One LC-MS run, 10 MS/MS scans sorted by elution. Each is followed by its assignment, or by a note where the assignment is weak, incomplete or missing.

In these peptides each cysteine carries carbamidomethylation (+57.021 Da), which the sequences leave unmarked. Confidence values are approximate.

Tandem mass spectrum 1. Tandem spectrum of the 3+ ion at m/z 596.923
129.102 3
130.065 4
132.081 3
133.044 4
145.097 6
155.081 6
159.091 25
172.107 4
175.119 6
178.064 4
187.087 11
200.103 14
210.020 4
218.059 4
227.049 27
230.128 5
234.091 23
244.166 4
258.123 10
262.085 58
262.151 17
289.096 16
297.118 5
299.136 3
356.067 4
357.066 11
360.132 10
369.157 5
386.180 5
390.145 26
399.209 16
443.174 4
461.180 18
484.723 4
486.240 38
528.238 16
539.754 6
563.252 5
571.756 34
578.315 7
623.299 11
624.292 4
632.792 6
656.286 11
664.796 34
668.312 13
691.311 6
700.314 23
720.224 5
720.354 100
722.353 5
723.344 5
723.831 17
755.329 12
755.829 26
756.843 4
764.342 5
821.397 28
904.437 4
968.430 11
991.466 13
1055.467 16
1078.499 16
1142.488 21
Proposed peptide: TCQAWSSM[Oxidation]TPHSHSR (99%)
Mods: oxidation on M8
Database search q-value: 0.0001
From protein: Apolipoprotein(a) (LPA, P08519)
Taxon: Homo sapiens
Peak annotations:
m/z 133.044: imm C(cam)
m/z 159.091: imm W
m/z 172.107: QA-28 internal
m/z 175.119: y1
m/z 200.103: QA internal
m/z 230.128: AW-28 internal
m/z 234.091: a2
m/z 258.123: AW internal
m/z 262.085: b2
m/z 262.151: y2
m/z 289.096: CQ internal
m/z 360.132: CQA internal
m/z 386.180: QAW internal
m/z 390.145: b3
m/z 399.209: y3
m/z 443.174: b4-18
m/z 461.180: b4
m/z 484.723: y8^2+
m/z 486.240: y4
m/z 528.238: y9^2+
m/z 539.754: y10-64^2+
m/z 571.756: y10^2+
m/z 623.299: y5
m/z 632.792: y11-64^2+
m/z 656.286: y11-17^2+
m/z 664.796: y11^2+
m/z 668.312: y12-64^2+
m/z 691.311: y12-18^2+
m/z 700.314: y12^2+
m/z 720.354: y6
m/z 755.329: y13-18^2+
m/z 755.829: y13-17^2+
m/z 764.342: y13^2+
m/z 821.397: y7
m/z 904.437: y8-64
m/z 968.430: y8
m/z 991.466: y9-64
m/z 1055.467: y9
m/z 1078.499: y10-64
m/z 1142.488: y10

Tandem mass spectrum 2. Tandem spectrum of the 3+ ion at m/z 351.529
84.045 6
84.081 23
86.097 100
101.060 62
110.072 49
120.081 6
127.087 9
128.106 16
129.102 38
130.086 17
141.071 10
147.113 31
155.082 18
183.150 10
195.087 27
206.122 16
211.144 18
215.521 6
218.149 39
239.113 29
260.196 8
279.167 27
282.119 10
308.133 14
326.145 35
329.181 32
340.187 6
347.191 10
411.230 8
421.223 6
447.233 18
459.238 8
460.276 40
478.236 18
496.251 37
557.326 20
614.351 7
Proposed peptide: HTSLGPLEAK (99%)
Mods: none
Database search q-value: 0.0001
From protein: Complement component C8 alpha chain (C8A, P07357)
Position in protein: 470-479
Taxon: Homo sapiens
Peak annotations:
m/z 84.045: imm E-18
m/z 84.081: imm K-17
m/z 86.097: imm L/I
m/z 110.072: imm H
m/z 127.087: GP-28 internal
m/z 129.102: y1-18
m/z 130.086: y1-17
m/z 147.113: y1
m/z 155.082: GP internal
m/z 183.150: PL-28 internal
m/z 211.144: PL internal
m/z 218.149: y2
m/z 239.113: b2
m/z 279.167: y5^2+
m/z 308.133: b3-18
m/z 326.145: b3
m/z 329.181: y3-18
m/z 340.187: PLE internal
m/z 347.191: y3
m/z 421.223: b4-18
m/z 460.276: y4
m/z 478.236: b5-18
m/z 496.251: b5
m/z 557.326: y5
m/z 614.351: y6

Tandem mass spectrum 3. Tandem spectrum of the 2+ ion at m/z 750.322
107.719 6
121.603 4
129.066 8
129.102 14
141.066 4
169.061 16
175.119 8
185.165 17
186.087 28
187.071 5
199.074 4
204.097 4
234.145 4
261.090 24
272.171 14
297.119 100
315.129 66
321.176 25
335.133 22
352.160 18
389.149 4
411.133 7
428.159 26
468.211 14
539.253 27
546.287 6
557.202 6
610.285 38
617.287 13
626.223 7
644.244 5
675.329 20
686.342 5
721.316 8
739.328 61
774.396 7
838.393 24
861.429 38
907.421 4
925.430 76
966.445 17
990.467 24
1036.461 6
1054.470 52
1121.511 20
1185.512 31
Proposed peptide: EGQMESVEAAM[Oxidation]SSK (99%)
Mods: oxidation on M11
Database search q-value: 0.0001
From protein: Thyroxine-binding globulin (SERPINA7, P05543)
Position in protein: 274-287
Taxon: Homo sapiens
Peak annotations:
m/z 129.102: y1-18
m/z 169.061: b2-18
m/z 186.087: GQ internal
m/z 187.071: b2
m/z 234.145: y2
m/z 261.090: ME internal
m/z 297.119: b3-18
m/z 315.129: b3
m/z 321.176: y3
m/z 389.149: QME internal
m/z 428.159: b4-18
m/z 468.211: y4
m/z 539.253: y5
m/z 546.287: y6-64
m/z 557.202: b5-18
m/z 610.285: y6
m/z 675.329: y7-64
m/z 721.316: y7-18
m/z 739.328: y7
m/z 774.396: y8-64
m/z 838.393: y8
m/z 861.429: y9-64
m/z 907.421: y9-18
m/z 925.430: y9
m/z 990.467: y10-64
m/z 1036.461: y10-18
m/z 1054.470: y10
m/z 1121.511: y11-64
m/z 1185.512: y11

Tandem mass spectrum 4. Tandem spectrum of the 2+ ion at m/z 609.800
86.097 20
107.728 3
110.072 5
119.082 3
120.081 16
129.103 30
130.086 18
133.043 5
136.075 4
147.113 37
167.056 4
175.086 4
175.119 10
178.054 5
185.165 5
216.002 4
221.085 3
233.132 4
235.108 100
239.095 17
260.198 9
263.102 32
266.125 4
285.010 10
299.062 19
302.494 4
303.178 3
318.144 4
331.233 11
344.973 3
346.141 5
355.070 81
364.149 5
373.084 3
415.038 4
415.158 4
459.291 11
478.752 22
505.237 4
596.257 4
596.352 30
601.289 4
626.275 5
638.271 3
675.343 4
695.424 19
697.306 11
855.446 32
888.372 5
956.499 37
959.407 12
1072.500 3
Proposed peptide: DFTCVHQALK (99%)
Mods: only the fixed ones
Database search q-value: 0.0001
From protein: Plasma protease C1 inhibitor (SERPING1, P05155)
Position in protein: 202-211
Taxon: Homo sapiens
Peak annotations:
m/z 86.097: imm L/I
m/z 110.072: imm H
m/z 120.081: imm F
m/z 129.103: y1-18
m/z 130.086: y1-17
m/z 133.043: imm C(cam)
m/z 147.113: y1
m/z 235.108: a2
m/z 260.198: y2
m/z 263.102: b2
m/z 266.125: HQ internal
m/z 331.233: y3
m/z 346.141: b3-18
m/z 364.149: b3
m/z 459.291: y4
m/z 478.752: y8^2+
m/z 596.352: y5
m/z 601.289: parent-17^2+
m/z 695.424: y6
m/z 855.446: y7
m/z 888.372: b7
m/z 956.499: y8
m/z 959.407: b8
m/z 1072.500: b9

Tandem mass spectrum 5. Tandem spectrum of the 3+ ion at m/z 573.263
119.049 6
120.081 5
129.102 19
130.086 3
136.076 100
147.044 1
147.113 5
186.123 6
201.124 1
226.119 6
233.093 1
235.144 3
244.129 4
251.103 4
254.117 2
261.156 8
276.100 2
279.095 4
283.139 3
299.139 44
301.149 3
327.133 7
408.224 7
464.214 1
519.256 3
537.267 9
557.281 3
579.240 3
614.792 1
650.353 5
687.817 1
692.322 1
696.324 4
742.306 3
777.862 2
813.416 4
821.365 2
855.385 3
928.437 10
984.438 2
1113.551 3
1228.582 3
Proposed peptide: YYYDGKDYIEFNK (99%)
Mods: none
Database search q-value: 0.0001
From protein: Zinc-alpha-2-glycoprotein (AZGP1, P25311)
Position in protein: 137-149
Taxon: Homo sapiens
Peak annotations:
m/z 120.081: imm F
m/z 129.102: y1-18
m/z 130.086: y1-17
m/z 136.076: imm Y
m/z 147.113: y1
m/z 186.123: GK internal
m/z 244.129: y2-17
m/z 251.103: YD-28 internal
m/z 261.156: y2
m/z 279.095: YD internal
m/z 299.139: a2
m/z 301.149: DGK internal
m/z 327.133: b2
m/z 408.224: y3
m/z 464.214: YDGK internal
m/z 519.256: y4-18
m/z 537.267: y4
m/z 557.281: y9^2+
m/z 614.792: y10^2+
m/z 650.353: y5
m/z 687.817: y11-17^2+
m/z 696.324: y11^2+
m/z 777.862: y12^2+
m/z 813.416: y6
m/z 928.437: y7
m/z 1113.551: y9
m/z 1228.582: y10

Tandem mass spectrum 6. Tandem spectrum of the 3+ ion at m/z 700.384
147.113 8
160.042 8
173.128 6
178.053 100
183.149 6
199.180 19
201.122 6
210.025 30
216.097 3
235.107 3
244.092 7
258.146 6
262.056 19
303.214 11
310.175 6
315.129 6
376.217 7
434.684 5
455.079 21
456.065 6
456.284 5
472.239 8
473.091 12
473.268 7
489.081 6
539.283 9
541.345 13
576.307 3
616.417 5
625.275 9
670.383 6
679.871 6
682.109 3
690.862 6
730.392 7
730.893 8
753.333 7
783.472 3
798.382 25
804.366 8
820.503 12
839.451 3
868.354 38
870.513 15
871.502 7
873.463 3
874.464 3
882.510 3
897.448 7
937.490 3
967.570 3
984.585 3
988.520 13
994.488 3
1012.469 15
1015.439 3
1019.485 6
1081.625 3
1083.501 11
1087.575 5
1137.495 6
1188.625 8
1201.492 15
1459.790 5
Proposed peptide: LIQDAVTGLTVNGQITGDKR (90%)
Mods: none
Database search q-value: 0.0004
From protein: Inter-alpha-trypsin inhibitor heavy chain H3 (ITIH3, Q06033)
Position in protein: 679-698
Taxon: Homo sapiens
Peak annotations:
m/z 199.180: a2
m/z 303.214: y2
m/z 576.307: y5
m/z 679.871: y13^2+
m/z 730.392: y14^2+
m/z 730.893: y14^2+ iso1
m/z 874.464: y8
m/z 988.520: y9
m/z 1087.575: y10
m/z 1188.625: y11
m/z 1459.790: y14
Looks chimeric with: RTM[Oxidation]GYQDFADVVCYTQK, charge 3, m/z 699.98; its peaks: y1 147.113, y3 376.217, y4 539.283, b5 625.275, b6 753.333, y6 798.382, b7 868.354, y7 897.448, y8 1012.469, b10 1201.492

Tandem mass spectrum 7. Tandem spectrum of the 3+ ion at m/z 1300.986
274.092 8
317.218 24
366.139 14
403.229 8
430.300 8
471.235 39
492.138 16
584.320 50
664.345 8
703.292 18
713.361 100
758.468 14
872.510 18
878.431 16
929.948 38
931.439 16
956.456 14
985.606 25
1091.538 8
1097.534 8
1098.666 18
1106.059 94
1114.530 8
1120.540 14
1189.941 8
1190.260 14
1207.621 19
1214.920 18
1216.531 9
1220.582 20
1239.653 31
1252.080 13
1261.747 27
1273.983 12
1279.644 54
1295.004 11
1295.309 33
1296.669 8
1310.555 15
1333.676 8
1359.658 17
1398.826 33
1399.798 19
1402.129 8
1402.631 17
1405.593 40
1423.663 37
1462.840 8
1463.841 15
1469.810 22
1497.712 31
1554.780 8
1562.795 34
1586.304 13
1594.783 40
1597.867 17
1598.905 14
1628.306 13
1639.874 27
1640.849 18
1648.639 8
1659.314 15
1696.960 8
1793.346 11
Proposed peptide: SFVHLEPM[Oxidation]SHELPCGHTQTVQAHYILNGGTLLGLK (90%)
Mods: oxidation on M8
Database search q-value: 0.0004
From protein: Alpha-2-macroglobulin (A2M, P01023)
Position in protein: 457-491
Taxon: Homo sapiens
Peak annotations:
m/z 317.218: y3
m/z 430.300: y4
m/z 471.235: b4
m/z 584.320: b5
m/z 713.361: b6
m/z 758.468: y8
m/z 872.510: y9
m/z 985.606: y10
m/z 1098.666: y11
m/z 1239.653: y23^2+
m/z 1252.080: b22^2+
m/z 1261.747: y12
m/z 1279.644: parent-64^3+
m/z 1295.004: parent-18^3+
m/z 1295.309: parent-17^3+
m/z 1359.658: b12-64
m/z 1398.826: y13
m/z 1402.129: b24^2+
m/z 1402.631: b24^2+ iso1
m/z 1423.663: b12
m/z 1562.795: y29-64^2+
m/z 1586.304: y29-17^2+
m/z 1594.783: y29^2+
m/z 1659.314: y30^2+
m/z 1696.960: y16

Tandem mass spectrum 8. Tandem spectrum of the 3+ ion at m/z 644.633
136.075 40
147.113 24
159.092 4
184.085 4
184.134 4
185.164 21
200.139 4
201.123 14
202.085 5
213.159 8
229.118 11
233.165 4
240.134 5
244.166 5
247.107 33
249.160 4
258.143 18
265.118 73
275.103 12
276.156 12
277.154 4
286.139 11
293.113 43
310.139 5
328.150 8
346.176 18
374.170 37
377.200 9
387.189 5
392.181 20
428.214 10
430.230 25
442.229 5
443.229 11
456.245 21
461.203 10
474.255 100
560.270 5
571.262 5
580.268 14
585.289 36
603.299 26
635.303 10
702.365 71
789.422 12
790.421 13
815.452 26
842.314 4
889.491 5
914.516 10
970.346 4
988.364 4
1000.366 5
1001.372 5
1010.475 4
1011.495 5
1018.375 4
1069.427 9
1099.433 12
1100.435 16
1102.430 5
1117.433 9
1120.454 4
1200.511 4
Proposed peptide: unknown

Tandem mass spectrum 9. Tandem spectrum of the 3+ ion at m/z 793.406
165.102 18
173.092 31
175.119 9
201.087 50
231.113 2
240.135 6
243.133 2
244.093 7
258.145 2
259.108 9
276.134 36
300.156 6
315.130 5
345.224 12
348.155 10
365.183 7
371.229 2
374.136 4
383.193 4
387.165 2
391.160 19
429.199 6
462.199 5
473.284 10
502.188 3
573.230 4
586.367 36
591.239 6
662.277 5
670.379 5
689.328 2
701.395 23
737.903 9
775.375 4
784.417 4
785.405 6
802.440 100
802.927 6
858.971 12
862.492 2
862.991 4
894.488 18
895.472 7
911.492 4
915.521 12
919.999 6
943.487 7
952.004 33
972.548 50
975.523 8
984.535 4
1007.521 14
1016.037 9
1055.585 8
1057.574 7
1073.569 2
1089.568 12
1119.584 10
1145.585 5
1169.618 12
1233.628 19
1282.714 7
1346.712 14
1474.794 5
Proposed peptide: AEFQDALEKLNM[Oxidation]GITDLQGLR (99%)
Mods: oxidation on M12
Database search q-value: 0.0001
Peak annotations:
m/z 173.092: a2
m/z 175.119: y1
m/z 201.087: b2
m/z 240.135: EK-18 internal
m/z 243.133: LE internal
m/z 244.093: QD internal
m/z 258.145: EK internal
m/z 276.134: FQ internal
m/z 300.156: DAL internal
m/z 315.130: QDA internal
m/z 345.224: y3
m/z 348.155: b3
m/z 371.229: LEK internal
m/z 391.160: FQD internal
m/z 429.199: DALE internal
m/z 462.199: FQDA internal
m/z 473.284: y4
m/z 573.230: b5-18
m/z 586.367: y5
m/z 591.239: b5
m/z 662.277: b6
m/z 701.395: y6
m/z 737.903: y13^2+
m/z 802.440: y7
m/z 858.971: y15^2+
m/z 862.492: y16-64^2+
m/z 862.991: y16-64^2+ iso1
m/z 894.488: y16^2+
m/z 915.521: y8
m/z 919.999: y17-64^2+
m/z 943.487: y17-17^2+
m/z 952.004: y17^2+
m/z 972.548: y9
m/z 1007.521: y18-17^2+
m/z 1016.037: y18^2+
m/z 1055.585: y10-64
m/z 1089.568: y19^2+
m/z 1119.584: y10
m/z 1145.585: b10
m/z 1233.628: y11
m/z 1282.714: y12-64
m/z 1346.712: y12
m/z 1474.794: y13

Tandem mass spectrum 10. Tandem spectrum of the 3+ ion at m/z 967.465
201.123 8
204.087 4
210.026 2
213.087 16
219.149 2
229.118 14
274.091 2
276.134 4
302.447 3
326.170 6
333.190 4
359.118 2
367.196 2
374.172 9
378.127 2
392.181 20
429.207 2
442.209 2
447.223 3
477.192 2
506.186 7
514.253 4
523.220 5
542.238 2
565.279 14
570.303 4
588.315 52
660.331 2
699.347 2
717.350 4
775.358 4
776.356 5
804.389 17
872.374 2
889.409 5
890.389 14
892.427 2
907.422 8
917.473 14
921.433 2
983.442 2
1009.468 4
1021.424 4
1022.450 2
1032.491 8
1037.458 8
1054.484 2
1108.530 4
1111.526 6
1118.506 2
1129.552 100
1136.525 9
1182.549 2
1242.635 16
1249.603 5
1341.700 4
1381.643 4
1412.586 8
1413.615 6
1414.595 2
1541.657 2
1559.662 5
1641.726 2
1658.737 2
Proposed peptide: EVYMPSSIFQDDFVIPDISEPGTWK (99%)
Mods: none
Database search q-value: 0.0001
Peak annotations:
m/z 201.123: a2
m/z 213.087: PD internal
m/z 229.118: b2
m/z 276.134: FQ internal
m/z 326.170: IPD internal
m/z 333.190: y2
m/z 359.118: QDD internal
m/z 374.172: b3-18
m/z 378.127: DDF internal
m/z 392.181: b3
m/z 442.209: PGTW internal
m/z 506.186: FQDD internal
m/z 523.220: b4
m/z 565.279: y10^2+
m/z 570.303: y5-18
m/z 588.315: y5
m/z 660.331: PSSIFQ internal
m/z 699.347: y6-18
m/z 717.350: y6
m/z 804.389: y7
m/z 889.409: b8-18
m/z 907.422: b8
m/z 917.473: y8
m/z 1032.491: y9
m/z 1054.484: b9
m/z 1111.526: y10-18
m/z 1129.552: y10
m/z 1182.549: b10
m/z 1242.635: y11
m/z 1341.700: y12
m/z 1412.586: b12
m/z 1541.657: b13-18
m/z 1559.662: b13
m/z 1641.726: b14-17
m/z 1658.737: b14

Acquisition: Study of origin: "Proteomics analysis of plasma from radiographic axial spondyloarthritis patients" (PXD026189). The sample originates from Homo sapiens. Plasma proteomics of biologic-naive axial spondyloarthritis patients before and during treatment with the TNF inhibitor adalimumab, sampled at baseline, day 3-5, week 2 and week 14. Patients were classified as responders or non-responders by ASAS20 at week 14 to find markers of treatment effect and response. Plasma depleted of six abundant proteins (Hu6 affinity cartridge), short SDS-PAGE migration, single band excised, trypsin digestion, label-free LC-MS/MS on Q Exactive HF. Experimental condition: material: depleted plasma; time: baseline; treatment: none (pre-treatment); clinical group: axial spondyloarthritis, non-responder. Peptides were generated by digestion with trypsin. MS instrument: Q Exactive HF.